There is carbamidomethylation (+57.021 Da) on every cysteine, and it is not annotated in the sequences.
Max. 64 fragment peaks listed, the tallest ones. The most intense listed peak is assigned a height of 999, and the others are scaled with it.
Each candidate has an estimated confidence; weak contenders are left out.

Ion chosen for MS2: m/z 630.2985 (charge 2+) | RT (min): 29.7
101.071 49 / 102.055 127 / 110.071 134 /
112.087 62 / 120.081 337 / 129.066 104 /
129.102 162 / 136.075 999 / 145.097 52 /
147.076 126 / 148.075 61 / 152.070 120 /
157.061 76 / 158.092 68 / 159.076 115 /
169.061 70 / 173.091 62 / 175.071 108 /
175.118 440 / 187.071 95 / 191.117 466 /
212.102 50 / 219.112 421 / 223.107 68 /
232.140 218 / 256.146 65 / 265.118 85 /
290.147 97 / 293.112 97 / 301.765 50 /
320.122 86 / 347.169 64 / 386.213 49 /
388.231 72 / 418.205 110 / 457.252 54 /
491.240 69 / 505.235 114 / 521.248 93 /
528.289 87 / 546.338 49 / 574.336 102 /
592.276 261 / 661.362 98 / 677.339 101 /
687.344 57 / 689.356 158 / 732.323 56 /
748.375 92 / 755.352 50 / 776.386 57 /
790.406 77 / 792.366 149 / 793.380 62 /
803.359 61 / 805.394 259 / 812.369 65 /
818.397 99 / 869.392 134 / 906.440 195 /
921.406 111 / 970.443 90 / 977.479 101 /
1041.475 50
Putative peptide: AFATGGYAAM[+15.9949]QR
Confidence: 99%
Mods: oxidation on M10 | Formula: C54H82N16O17S | Mass error: +4.8 ppm | Bonds covered: 7 of 11 | Precursor neutral mass: 1258.582 Da | Order taken from the database: A1-F2, Y7-A8, A9-Q11
Fragment assignments: 101.071 immonium Q | 112.087 immonium R-NH3 | 120.081 immonium F | 136.075 immonium Y | 145.097 int. AT-CO | 158.092 y1-NH3 | 159.076 int. TG | 173.091 int. AT | 175.118 y1 | 191.117 a2 | 219.112 b2 | 290.147 b3 | 386.213 y3-CH4SO | 457.252 y4-CH4SO | 505.235 b6 | 521.248 y4 | 528.289 y5-CH4SO | 748.375 y7-CH4SO | 755.352 y6 | 792.366 b9-H2O | 805.394 y8-CH4SO | 812.369 y7 | 869.392 y8 | 906.440 y9-CH4SO | 970.443 y9 | 977.479 y10-CH4SO | 1041.475 y10

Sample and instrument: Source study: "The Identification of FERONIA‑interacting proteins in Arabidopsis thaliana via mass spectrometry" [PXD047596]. The sample is from Arabidopsis thaliana. The digestion used trypsin. How were the spectra acquired? On Q Exactive HF-X, using HCD.